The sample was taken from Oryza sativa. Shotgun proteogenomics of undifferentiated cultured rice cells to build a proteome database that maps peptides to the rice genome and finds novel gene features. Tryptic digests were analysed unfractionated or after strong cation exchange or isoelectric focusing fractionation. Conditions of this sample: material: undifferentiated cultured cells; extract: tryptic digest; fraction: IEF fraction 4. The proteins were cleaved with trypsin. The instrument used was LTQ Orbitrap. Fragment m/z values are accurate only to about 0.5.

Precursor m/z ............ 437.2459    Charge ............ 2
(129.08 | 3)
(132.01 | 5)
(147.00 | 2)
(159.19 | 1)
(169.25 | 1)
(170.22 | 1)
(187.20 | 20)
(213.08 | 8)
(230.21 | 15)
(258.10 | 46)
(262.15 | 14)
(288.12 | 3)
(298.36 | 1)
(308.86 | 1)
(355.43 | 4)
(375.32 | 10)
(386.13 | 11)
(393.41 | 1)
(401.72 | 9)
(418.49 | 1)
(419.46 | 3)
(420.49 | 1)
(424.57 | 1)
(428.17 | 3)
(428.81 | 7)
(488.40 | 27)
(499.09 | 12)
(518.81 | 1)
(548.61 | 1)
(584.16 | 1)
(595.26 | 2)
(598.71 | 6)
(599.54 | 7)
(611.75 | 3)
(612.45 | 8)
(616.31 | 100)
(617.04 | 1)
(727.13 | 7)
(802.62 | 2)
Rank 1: AWQILDK
Conf.: firm, 99%
Calculated mass: 872.4756 Da | Bond coverage: 6 of 6 | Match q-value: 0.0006 | Order not fixed by the main ion series: none
Assignments: 147.00 [y1] | 262.15 [y2] | 375.32 [y3] | 488.40 [y4] | 616.31 [y5] | 802.62 [y6] | 401.72 [y6++] | 258.10 [b2] | 386.13 [b3] | 499.09 [b4] | 612.45 [b5] | 727.13 [b6] | 129.08 [y1-H2O] | 230.21 [a2] | 428.17 [parent-H2O++]